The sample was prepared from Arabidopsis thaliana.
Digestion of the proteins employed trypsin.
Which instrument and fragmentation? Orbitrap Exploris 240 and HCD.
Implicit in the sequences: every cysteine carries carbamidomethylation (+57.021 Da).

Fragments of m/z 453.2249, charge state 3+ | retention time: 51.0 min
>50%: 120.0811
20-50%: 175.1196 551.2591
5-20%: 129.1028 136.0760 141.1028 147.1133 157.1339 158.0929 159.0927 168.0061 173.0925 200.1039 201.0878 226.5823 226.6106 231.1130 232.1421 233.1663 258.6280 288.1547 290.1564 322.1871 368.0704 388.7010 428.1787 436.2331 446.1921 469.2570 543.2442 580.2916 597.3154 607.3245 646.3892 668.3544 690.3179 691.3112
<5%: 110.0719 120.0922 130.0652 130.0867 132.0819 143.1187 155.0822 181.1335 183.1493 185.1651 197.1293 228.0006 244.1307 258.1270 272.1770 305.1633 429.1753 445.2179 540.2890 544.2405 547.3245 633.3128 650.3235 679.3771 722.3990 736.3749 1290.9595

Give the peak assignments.
120.0811 → imm. F
158.0929 → y1-NH3+
175.1196 → y1+
200.1039 → internal AQ
244.1307 → b2+
305.1633 → y2-NH3+
322.1871 → y2+
428.1787 → b4-H2O+
446.1921 → b4+
469.2570 → y3+
543.2442 → b5+
580.2916 → y4-NH3+
597.3154 → y4+
668.3544 → y5+
690.3179 → b6+

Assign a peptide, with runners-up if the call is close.
KDDSPFAQFFR
Confidence in the match: 99%

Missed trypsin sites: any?
1 skipped, after K1.

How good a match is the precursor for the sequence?
The m/z should be 453.2227 in theory, so the error is +4.9 ppm.

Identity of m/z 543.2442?
m/z 543.2442 is due to b5+, that is, the first 5 residues (KDDSP), charge 1+.